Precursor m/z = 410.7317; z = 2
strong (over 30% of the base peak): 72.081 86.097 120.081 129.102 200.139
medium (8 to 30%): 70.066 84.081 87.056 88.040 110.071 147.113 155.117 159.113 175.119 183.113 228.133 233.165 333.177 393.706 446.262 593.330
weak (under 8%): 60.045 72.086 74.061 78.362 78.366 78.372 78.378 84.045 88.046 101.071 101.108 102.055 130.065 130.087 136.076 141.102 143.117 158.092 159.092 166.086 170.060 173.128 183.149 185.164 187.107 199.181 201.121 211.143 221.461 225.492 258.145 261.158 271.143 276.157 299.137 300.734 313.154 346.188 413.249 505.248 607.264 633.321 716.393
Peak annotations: 147.113 [y(1) +K], 276.157 [y(2) +E], 333.177 [y(3) +G], 446.262 [y(4) +L], 593.330 [y(5) +F], 228.133 [b(2) +NI], 129.102 [y(1)-H2O], 130.087 [y(1)-NH3], 258.145 [y(2)-H2O], 87.056 [a(1)], 200.139 [a(2)], 233.165 [int. IF-CO], 261.158 [int. IF], 84.045 [imm E-H2O], 84.081 [imm K-NH3], 86.097 [imm L/I], 101.108 [imm K], 102.055 [imm E], 120.081 [imm F]
Top hit: NIFLGEK, probability 99%
Mods: none
Elemental formula: C38H61N9O11
Monoisotopic mass: 819.4491 Da
Matched intensity: 56%
Bonds covered: 5 of 6
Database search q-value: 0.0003
Order taken from the database: N1-I2

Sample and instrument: Sample source (organism): Homo sapiens. Proteins were digested with trypsin. MS/MS on Q Exactive HF-X, fragmentation by HCD.